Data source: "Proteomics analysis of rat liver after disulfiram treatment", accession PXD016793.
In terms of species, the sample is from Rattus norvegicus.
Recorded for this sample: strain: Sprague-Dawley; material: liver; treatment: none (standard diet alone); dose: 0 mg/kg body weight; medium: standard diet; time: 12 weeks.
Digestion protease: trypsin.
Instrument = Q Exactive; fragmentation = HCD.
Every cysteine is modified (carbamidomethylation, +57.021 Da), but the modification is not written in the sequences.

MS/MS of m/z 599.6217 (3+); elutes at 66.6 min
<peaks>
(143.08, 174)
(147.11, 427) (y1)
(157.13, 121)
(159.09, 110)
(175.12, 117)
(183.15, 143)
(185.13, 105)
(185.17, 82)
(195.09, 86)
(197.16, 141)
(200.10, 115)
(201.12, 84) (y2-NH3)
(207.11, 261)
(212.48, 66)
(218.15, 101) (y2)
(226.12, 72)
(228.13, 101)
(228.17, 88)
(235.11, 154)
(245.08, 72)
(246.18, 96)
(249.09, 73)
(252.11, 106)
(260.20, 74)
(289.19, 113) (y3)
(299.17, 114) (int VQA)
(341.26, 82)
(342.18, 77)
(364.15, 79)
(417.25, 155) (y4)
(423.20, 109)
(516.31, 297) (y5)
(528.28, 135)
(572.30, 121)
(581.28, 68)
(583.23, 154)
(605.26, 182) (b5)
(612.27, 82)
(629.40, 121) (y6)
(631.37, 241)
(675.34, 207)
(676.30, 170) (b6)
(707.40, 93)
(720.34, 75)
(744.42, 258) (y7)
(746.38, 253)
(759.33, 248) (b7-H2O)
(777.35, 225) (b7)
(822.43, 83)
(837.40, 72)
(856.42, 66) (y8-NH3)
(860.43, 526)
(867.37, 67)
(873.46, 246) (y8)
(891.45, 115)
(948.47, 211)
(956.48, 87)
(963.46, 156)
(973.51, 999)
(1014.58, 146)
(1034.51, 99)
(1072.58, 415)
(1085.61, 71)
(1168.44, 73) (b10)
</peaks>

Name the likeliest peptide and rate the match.
FGREDATM[+15.9949]EDIVQAAK 99%

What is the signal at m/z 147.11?
That peak, m/z 147.11, is y1: the last residue (K), charge 1+.

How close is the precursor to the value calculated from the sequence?
The calculated value is m/z 599.6210, and the resulting error is +1.2 ppm.

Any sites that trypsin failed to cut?
Missed cleavage count: 1; located after R3.